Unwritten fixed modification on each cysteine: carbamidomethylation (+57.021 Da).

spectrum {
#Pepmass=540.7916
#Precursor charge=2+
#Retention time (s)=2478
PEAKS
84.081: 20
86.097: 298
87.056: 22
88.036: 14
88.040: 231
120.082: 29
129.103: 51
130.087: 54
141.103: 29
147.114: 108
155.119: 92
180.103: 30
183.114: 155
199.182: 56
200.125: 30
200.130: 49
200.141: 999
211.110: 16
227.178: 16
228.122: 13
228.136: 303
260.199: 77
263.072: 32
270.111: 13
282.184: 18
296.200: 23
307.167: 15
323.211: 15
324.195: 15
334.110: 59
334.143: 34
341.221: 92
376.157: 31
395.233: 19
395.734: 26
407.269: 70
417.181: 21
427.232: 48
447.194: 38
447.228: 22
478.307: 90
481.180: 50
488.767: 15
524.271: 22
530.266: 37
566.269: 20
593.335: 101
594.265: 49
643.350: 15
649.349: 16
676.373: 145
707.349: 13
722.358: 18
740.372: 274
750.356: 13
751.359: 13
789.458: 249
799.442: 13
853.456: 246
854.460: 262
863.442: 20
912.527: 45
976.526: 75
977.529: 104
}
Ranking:
- NLIM(ox)DAFLK (firm)
Elemental formula: C49H81N11O14S; Calculated mass: 1079.5685 Da; Explained intensity: 81%; Backbone bonds with an ion: 7 of 8; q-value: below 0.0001; Precursor neutral mass: 1079.569 Da; Stretches of unproven order: N1-L2
Ion assignments:
- 84.081: immonium K-NH3
- 86.097: immonium L/I
- 87.056: a1
- 88.040: immonium D
- 120.082: immonium F
- 129.103: y1-H2O
- 130.087: y1-NH3
- 147.114: y1
- 199.182: internal-LI-CO
- 200.141: a2
- 211.110: b2-NH3
- 227.178: internal-LI
- 228.136: b2
- 260.199: y2
- 263.072: internal-M(ox)D
- 323.211: b3-H2O
- 324.195: b3-NH3
- 334.110: internal-M(ox)DA
- 334.143: internal-DAF
- 341.221: b3
- 376.157: internal-IM(ox)D
- 395.233: y7-CH4SO^2
- 407.269: y3
- 427.232: y7^2
- 447.194: internal-IM(ox)DA
- 447.228: internal-DAFL
- 478.307: y4
- 481.180: internal-M(ox)DAF
- 593.335: y5
- 676.373: y6-CH4SO
- 722.358: y6-H2O
- 740.372: y6
- 789.458: y7-CH4SO
- 853.456: y7
- 854.460: y7+i

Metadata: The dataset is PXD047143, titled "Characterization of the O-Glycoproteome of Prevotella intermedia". Sample: Prevotella intermedia ATCC 25611 = DSM 20706. Conditions of this sample: strain: ATCC 25611. Protein cleavage by trypsin. The instrument was Orbitrap Fusion Lumos.